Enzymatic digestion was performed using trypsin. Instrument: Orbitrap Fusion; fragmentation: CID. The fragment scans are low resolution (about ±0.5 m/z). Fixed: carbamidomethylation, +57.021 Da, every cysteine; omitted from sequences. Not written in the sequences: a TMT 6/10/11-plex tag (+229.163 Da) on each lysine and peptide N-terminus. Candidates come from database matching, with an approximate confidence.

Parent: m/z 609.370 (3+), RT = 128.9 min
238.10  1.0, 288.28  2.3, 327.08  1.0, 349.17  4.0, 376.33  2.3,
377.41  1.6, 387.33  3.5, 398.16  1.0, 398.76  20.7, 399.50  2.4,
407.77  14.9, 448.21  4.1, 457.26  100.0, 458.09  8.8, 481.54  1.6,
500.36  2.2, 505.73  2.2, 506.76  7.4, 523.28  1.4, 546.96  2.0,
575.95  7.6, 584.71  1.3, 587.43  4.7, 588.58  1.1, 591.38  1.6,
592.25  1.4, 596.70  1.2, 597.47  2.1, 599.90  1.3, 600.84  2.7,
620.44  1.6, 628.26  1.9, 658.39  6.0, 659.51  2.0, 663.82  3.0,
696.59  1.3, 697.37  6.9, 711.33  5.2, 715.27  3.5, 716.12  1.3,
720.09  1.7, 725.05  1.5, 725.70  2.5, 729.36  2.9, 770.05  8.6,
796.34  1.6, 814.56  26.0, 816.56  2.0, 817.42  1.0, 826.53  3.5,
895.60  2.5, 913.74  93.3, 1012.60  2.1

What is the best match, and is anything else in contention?
* VAEVSVVPSAASLVIR | 0.99

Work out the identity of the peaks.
{"y9 2+": 457.26, "y9 or b7": 913.74, "b6": 814.56, "b6 2+": 407.77, "b14 2+": 770.05, "b10-H2O 2+": 575.95, "b5-H2O": 697.37, "y6": 658.39, "y5": 587.43, "y3": 387.33, "b15 2+": 826.53, "b5": 715.27, "y7": 729.36, "y2": 288.28, "y4": 500.36, "y10": 1012.60, "y8": 816.56, "y6 isotope": 659.51, "b5 isotope": 716.12, "y5 isotope": 588.58, "y8 isotope": 817.42}

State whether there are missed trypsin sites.
None were missed.